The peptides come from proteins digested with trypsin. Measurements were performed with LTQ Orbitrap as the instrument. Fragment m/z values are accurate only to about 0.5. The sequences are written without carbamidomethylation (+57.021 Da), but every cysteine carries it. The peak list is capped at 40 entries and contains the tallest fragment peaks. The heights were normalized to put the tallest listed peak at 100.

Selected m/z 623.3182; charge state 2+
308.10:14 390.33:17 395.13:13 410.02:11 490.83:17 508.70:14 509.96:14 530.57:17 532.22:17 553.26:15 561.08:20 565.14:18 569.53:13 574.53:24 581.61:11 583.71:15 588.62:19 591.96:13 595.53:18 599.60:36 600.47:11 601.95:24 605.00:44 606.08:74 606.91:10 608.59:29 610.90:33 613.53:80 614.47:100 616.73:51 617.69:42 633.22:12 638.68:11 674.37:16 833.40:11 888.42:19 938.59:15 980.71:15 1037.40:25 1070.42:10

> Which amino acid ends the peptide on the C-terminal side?
That is lysine (K).

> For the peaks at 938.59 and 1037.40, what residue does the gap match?
The interval measures 98.81 and matches valine (V), residue mass 99.07.

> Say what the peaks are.
938.59 y8, 1037.40 y9 +V, 308.10 b3 +AHV, 395.13 y3 or b4, 833.40 b8-H2O or y7-H2O, 614.47 p-H2O++

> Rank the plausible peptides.
AHVSLPMDTFK [secure]